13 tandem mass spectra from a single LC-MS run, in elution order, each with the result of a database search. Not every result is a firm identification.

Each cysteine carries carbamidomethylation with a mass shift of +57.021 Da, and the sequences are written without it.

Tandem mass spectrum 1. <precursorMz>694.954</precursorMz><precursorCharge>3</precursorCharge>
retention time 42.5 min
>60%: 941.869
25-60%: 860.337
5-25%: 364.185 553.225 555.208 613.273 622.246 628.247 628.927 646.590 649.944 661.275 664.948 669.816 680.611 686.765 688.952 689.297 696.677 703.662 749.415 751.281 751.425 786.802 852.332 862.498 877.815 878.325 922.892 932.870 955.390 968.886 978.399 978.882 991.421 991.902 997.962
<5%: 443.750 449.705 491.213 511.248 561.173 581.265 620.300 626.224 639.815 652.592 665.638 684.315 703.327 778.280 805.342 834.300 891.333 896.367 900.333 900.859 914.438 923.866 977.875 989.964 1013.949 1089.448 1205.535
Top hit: TVYFAEEVQCEGNSFHK and a calcium ion in place of two protons (+37.947 Da), position not fixed by the fragments, high
Precursor neutral mass: 2081.840 Da
Fragment assignments:
- 941.87: y15++
- 860.34: y14++
- 786.80: y13++
- 688.95: prec-H2O+++
- 628.25: y15+++
- 991.42: y16++
- 878.33: b7
- 932.87: y15-H2O++
- 751.28: y12++
- 364.19: b3
- 968.89: b16++
- 661.28: y16+++
- 978.40: y8
- 686.77: y11++
- 778.28: y13-NH3++
- 511.25: b4
- 1089.45: y9-NH3
- 1205.54: y10

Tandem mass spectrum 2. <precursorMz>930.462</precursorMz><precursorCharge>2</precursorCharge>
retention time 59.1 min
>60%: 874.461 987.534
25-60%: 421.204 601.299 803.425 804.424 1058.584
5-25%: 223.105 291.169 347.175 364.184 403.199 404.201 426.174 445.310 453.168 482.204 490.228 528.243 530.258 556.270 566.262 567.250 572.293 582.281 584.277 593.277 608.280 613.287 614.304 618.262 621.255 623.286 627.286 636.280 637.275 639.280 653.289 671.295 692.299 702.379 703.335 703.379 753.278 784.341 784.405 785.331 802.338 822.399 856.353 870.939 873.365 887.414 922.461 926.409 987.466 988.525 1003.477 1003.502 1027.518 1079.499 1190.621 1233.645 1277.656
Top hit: SLYGYSMAIATEQAVQK, very high
Chemical formula: C82H130N20O27S; Matched intensity: 40%; Bonds covered: 9 of 16; Precursor neutral mass: 1858.909 Da
Fragment assignments:
- 874.46: y8
- 987.53: y9
- 803.43: y7
- 1058.58: y10
- 421.20: b4
- 802.34: b7
- 784.34: b7-H2O
- 702.38: y6
- 556.27: a5
- 873.37: b8
- 653.29: b6-H2O
- 364.18: b3
- 671.30: b6
- 566.26: b5-H2O
- 584.28: b5
- 403.20: b4-H2O

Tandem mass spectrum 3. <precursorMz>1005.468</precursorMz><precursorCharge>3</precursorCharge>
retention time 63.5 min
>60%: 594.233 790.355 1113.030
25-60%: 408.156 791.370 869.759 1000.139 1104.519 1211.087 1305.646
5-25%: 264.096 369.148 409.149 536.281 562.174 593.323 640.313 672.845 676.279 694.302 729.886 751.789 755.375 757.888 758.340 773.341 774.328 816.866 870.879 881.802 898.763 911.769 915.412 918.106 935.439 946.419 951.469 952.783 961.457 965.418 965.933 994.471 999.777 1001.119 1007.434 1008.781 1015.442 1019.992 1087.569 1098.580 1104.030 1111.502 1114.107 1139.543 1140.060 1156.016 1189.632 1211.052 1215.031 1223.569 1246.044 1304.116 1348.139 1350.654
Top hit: LGVHPLSCHGWVLGEHGDSSVPVWSGMN, low
Precursor neutral mass: 3013.382 Da
Fragment assignments:
- 790.36: y7
- 1113.03: b21++
- 594.23: y5
- 408.16: y4
- 1211.09: b23++
- 1019.99: b19++
- 676.28: y6-NH3
- 773.34: y7-NH3
- 1156.02: y21++
- 1304.12: b24++
- 1104.03: b21-H2O++

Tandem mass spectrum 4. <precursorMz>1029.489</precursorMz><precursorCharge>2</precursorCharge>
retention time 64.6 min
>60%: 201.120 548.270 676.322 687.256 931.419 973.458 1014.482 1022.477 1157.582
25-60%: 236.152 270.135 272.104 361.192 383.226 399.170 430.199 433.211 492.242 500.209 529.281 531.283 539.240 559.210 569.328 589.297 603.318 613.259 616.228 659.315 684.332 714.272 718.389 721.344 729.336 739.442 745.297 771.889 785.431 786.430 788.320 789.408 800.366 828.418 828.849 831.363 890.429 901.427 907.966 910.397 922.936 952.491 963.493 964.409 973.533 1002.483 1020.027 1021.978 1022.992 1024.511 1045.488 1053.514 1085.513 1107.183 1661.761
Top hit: GGHFCGATLIAPNFVMSAAH, moderate
Precursor neutral mass: 2056.963 Da
Fragment assignments:
- 1014.48: b10
- 973.46: y9
- 1157.58: y11
- 687.26: b7
- 771.89: b15++
- 399.17: b4
- 1085.51: b11
- 788.32: b8
- 559.21: b5
- 616.23: b6

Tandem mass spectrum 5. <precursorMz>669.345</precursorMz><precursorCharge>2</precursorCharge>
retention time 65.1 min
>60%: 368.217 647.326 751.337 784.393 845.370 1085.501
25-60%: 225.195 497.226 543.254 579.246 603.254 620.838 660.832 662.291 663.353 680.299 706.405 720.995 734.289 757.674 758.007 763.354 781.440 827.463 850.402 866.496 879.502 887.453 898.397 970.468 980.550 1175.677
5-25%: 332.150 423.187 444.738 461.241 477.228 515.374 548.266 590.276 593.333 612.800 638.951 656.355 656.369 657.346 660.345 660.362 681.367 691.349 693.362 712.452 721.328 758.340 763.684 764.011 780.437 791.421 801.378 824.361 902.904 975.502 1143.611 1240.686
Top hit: (+26)-ILDWHVANTDK, low
Precursor neutral mass: 1336.675 Da
Fragment assignments:
- 784.39: y7
- 1085.50: y9
- 368.22: b3
- 647.33: y6
- 225.20: a2
- 660.83: prec-NH3++
- 970.47: y8
- 543.25: y9++
- 548.27: y5
- 660.35: prec-H2O++
- 691.35: b5
- 477.23: y4
- 975.50: b8

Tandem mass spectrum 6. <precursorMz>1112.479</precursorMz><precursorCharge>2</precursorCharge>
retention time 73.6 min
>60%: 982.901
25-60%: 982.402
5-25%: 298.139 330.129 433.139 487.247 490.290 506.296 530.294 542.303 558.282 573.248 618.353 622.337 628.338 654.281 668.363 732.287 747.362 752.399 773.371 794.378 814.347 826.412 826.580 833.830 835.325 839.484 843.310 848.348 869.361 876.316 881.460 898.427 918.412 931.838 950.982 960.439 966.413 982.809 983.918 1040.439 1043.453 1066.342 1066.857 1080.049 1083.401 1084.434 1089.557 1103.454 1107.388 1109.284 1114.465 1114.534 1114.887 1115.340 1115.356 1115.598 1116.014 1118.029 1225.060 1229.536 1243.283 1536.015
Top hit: FIPEAPPEDGWENFMCER, low
Precursor neutral mass: 2222.943 Da
Fragment assignments:
- 982.90: y16++ 13C
- 982.40: y16++
- 833.83: y13++
- 558.28: b5
- 487.25: b4
- 530.29: a5
- 752.40: b7
- 869.36: y14++
- 1103.45: prec-H2O++

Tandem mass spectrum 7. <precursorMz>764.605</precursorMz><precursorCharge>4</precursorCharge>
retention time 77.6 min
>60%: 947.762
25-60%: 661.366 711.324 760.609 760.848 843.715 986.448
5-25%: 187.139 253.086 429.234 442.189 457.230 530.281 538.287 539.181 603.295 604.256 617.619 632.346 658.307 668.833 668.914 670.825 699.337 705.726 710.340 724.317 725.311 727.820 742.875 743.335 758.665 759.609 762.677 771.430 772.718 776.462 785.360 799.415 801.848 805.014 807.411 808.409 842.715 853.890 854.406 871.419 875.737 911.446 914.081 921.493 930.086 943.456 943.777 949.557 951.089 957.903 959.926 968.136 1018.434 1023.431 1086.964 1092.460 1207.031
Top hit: TITDVLELHDWMCTHFEEHPLFER, moderate
Precursor neutral mass: 3054.391 Da
Fragment assignments:
- 947.76: y22+++
- 661.37: y5
- 530.28: b5
- 842.72: y19+++
- 429.23: int(ITDV)
- 875.74: y20+++
- 457.23: int(DVLE)
- 805.01: y18+++
- 914.08: y21+++
- 1207.03: y18++
- 959.93: y14++
- 724.32: y16+++
- 670.83: y10++

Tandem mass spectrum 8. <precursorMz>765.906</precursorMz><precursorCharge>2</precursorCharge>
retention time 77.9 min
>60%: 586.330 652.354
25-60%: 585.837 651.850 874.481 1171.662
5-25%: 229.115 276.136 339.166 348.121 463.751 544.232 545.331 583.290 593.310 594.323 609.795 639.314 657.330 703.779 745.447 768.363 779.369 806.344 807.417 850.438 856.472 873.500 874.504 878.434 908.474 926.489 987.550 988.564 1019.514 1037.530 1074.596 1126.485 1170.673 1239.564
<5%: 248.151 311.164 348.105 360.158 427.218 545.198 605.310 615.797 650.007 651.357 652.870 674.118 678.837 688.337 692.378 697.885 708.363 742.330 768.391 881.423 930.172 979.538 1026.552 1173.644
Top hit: EVMPSIQ(deam)SLDALVK, high
Chemical formula: C67H115N15O23S; Matched intensity: 55%; Bonds covered: 6 of 13; Precursor neutral mass: 1529.797 Da
Fragment assignments:
- 586.33: y11++
- 652.35: y12++ 13C
- 1171.66: y11
- 651.85: y12++
- 874.48: y8
- 229.12: b2
- 745.45: y7
- 1074.60: y10
- 639.31: b6-H2O
- 768.36: b7-H2O
- 657.33: b6
- 856.47: y8-H2O
- 545.33: y5
- 692.38: y13-H2O++
- 360.16: b3
- 427.22: int(PSIQ(deam))

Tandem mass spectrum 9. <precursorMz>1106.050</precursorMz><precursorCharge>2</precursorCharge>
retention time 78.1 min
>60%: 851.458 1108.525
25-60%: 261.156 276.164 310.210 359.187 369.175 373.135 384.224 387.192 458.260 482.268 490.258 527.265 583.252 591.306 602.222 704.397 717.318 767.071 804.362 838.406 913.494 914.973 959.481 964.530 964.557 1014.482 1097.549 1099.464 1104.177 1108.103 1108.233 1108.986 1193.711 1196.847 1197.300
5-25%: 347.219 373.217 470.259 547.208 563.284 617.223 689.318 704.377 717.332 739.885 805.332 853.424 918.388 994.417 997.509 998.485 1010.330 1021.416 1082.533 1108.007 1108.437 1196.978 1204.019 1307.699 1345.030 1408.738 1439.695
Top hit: IADSIGCSTNNILFLTDVTR as its M+1 isotope, very low or IADSIGCSTN(deam)NILFLTDVTR, very low or IADSIGCSTNN(deam)ILFLTDVTR, very low
Precursor neutral mass: 2210.085 Da (M+1 peak)
Fragment assignments under the best match:
- 851.46: y7
- 717.32: b7
- 490.26: y4
- 964.56: y8
- 704.40: y6
- 387.19: b4
- 482.27: b5-H2O
- 804.36: b8
- 591.31: y5
- 369.18: b4-H2O
- 276.16: y2

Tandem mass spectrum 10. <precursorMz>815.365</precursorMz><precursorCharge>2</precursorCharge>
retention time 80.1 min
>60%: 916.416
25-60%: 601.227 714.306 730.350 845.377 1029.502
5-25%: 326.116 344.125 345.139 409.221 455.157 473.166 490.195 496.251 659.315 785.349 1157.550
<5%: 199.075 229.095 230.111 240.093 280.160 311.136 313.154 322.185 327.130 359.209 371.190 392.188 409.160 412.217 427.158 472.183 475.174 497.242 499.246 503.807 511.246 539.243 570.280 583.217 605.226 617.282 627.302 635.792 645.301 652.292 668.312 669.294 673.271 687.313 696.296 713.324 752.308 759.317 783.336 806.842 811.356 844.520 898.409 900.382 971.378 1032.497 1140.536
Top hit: no reliable match
Precursor neutral mass: 1628.715 Da

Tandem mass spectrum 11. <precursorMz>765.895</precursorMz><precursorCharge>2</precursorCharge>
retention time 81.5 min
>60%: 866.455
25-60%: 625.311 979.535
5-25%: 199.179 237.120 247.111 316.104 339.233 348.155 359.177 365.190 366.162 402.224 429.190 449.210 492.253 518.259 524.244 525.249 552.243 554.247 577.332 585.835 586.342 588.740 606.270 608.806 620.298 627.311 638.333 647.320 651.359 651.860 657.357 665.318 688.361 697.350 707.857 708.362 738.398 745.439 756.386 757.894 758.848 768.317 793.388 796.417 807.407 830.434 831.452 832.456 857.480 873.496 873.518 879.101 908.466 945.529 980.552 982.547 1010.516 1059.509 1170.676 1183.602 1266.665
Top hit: TYTWLGALPVLHC, very high
Chemical formula: C72H107N17O18S; Matched intensity: 40%; Bonds covered: 8 of 12; Precursor neutral mass: 1529.775 Da
Fragment assignments:
- 866.46: y8
- 625.31: y5
- 979.54: y9
- 316.10: y2
- 552.24: b4
- 348.16: b3-H2O
- 738.40: y6
- 429.19: y3
- 1266.67: y11
- 647.32: b5-H2O
- 247.11: b2-H2O
- 665.32: b5
- 793.39: b7
- 366.16: b3
- 237.12: a2

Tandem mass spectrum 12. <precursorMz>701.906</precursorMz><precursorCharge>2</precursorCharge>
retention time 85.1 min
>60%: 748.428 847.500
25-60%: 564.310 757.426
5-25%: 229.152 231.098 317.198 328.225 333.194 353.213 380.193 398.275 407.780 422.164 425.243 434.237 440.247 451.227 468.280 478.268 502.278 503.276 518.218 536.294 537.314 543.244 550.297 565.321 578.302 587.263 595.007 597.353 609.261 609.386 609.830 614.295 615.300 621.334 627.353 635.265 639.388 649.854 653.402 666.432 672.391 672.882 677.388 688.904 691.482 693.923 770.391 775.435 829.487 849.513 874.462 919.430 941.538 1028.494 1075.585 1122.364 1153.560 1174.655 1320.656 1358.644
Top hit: EHLALLAVPMVPL, very high
Chemical formula: C66H111N15O16S; Matched intensity: 40%; Bonds covered: 8 of 12; Precursor neutral mass: 1401.797 Da
Fragment assignments:
- 847.50: b8
- 748.43: b7
- 564.31: b5
- 829.49: b8-H2O
- 451.23: b4
- 229.15: y2
- 1075.59: b10
- 328.23: y3
- 380.19: b3
- 677.39: b6
- 627.35: b12-H2O++
- 1174.66: b11

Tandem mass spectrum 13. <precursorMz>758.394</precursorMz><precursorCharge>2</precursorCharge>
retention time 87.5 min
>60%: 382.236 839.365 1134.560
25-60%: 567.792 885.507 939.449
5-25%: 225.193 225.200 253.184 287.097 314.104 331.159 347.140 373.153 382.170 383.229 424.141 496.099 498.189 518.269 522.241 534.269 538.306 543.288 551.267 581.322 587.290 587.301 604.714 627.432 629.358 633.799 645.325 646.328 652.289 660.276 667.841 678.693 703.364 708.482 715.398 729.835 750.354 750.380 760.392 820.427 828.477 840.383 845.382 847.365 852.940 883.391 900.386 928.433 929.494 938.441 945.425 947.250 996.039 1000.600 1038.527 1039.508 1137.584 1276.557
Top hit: (+26)-LLEPVVSMSDMLR, low
Precursor neutral mass: 1514.773 Da
Fragment assignments:
- 1134.56: y10
- 839.37: y7
- 382.24: b3
- 567.79: y10++
- 938.44: y8
- 383.23: int(PVVS)
- 534.27: y4
- 225.19: a2

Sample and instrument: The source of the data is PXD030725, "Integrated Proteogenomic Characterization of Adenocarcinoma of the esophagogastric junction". The sample was prepared from Homo sapiens. Proteomic and phosphoproteomic profiling of esophagogastric junction adenocarcinoma tumors and paired normal adjacent tissues from patients. The design supports tumor versus normal adjacent tissue comparisons and comparison of proteomic subtypes among tumors. Recorded for this sample: material: esophagogastric junction tissue. Protease: trypsin. Spectra were acquired on autoflex.